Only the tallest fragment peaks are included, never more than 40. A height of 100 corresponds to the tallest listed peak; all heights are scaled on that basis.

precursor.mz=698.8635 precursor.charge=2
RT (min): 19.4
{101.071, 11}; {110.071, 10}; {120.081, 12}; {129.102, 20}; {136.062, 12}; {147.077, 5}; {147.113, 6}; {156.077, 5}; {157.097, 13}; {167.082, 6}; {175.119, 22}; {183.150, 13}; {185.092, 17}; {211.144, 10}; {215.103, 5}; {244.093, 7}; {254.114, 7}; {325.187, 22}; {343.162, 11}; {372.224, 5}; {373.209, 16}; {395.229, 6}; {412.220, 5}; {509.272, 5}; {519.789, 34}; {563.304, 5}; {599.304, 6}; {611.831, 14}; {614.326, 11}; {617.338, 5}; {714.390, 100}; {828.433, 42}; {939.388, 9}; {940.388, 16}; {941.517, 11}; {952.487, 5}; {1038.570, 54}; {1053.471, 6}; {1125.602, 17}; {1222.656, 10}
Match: SSPSPLNPGTNVAR (99%)
Modifications: none
Formula: C58H97N19O21
Monoisotopic mass: 1395.7106 Da
Backbone bonds with an ion: 8 of 13
Annotated peaks:
{101.071, 11} <?>; {110.071, 10} <?>; {120.081, 12} <?>; {129.102, 20} <?>; {136.062, 12} <?>; {147.077, 5} <a2>; {147.113, 6} <?>; {156.077, 5} <?>; {157.097, 13} <int SP-CO>; {167.082, 6} <int SP-H2O>; {175.119, 22} <y1>; {183.150, 13} <int PL-CO>; {185.092, 17} <int SP>; {211.144, 10} <int PL>; {215.103, 5} <?>; {244.093, 7} <?>; {254.114, 7} <b3-H2O>; {325.187, 22} <int PLN>; {343.162, 11} <?>; {372.224, 5} <?>; {373.209, 16} <?>; {395.229, 6} <int PSPL>; {412.220, 5} <int SPLN>; {509.272, 5} <int PSPLN>; {519.789, 34} <y10(2+)>; {563.304, 5} <y11(2+)>; {599.304, 6} <?>; {611.831, 14} <y12(2+)>; {614.326, 11} <?>; {617.338, 5} <y6>; {714.390, 100} <y7>; {828.433, 42} <y8>; {939.388, 9} <?>; {940.388, 16} <?>; {941.517, 11} <y9>; {952.487, 5} <?>; {1038.570, 54} <y10>; {1053.471, 6} <?>; {1125.602, 17} <y11>; {1222.656, 10} <y12>

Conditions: The proteins had been digested by trypsin. Fragmentation was carried out by HCD.